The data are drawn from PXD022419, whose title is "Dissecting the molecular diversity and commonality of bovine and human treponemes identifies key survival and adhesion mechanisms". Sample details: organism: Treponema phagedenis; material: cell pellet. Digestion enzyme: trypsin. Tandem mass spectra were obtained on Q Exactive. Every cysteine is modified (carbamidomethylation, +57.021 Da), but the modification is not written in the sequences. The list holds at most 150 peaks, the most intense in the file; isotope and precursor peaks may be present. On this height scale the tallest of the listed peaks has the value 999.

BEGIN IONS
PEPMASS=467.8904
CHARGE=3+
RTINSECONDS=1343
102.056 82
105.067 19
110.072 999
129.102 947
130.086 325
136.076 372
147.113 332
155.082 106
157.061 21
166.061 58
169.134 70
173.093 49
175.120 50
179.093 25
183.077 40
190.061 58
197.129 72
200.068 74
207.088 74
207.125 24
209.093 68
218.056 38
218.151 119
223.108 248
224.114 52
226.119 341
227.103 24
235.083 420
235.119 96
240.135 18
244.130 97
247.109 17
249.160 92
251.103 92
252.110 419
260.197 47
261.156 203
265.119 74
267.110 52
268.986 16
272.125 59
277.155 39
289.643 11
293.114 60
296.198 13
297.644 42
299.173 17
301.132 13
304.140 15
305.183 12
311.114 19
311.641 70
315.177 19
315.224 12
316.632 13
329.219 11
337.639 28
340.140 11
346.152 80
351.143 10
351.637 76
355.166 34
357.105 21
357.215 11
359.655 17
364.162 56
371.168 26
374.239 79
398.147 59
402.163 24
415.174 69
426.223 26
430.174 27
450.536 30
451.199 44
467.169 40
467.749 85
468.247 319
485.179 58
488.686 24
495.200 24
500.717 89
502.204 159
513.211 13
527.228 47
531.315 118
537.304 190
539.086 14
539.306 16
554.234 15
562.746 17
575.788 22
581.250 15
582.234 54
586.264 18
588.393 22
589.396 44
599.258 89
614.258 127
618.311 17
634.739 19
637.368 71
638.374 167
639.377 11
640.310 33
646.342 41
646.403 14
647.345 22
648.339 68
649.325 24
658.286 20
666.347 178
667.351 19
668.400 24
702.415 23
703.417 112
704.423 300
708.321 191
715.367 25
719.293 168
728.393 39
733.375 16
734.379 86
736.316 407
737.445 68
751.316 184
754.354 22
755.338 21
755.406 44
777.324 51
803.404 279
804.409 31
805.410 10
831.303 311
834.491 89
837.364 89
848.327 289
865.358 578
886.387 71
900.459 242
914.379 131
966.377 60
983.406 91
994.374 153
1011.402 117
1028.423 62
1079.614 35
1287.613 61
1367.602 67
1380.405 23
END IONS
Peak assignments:
147.113: y1+ +K
261.156: y2+ +N
374.239: y3+ +L
537.304: y4+ +Y
666.347: y5+ +E
803.404: y6+ +H
900.459: y7+ +P
1287.613: y10+ +HYS
252.110: b2+ +NH
415.174: b3+ +Y
502.204: b4+ +S
599.258: b5+ +P
736.316: b6+ +H
865.358: b7+ +E
1028.423: b8+ +Y
129.102: y1-H2O+
130.086: y1-NH3+
244.130: y2-NH3+
357.215: y3-NH3+
648.339: y5-H2O+
649.325: y5-NH3+
235.083: b2-NH3+
398.147: b3-NH3+
485.179: b4-NH3+
581.250: b5-H2O+
582.234: b5-NH3+
719.293: b6-NH3+
359.655: b6-H2O++
848.327: b7-NH3+
1011.402: b8-NH3+
562.746: b9-NH3++
708.321: a6+
837.364: a7+
207.125: int PH-CO
223.108: int YS-CO
235.119: int PH
249.160: int YL-CO
251.103: int YS
265.119: int EY-CO
267.110: int HE
277.155: int YL
293.114: int EY
301.132: int HY
346.152: int PHE-H2O
364.162: int PHE
430.174: int HEY
527.228: int PHEY
640.310: int PHEYL
754.354: int PHEYLN
102.056: E immonium
110.072: H immonium
136.076: Y immonium
224.114: int YS-CO 13C
667.351: y5+ 13C
804.409: y6+ 13C
805.410: y6+ 13C2
Match: NHYSPHEYLNK (very strong)
Chemical formula: C63H88N18O19
Mass error: +1.5 ppm
Cleavages seen: 10 of 10
Stretches of unproven order: none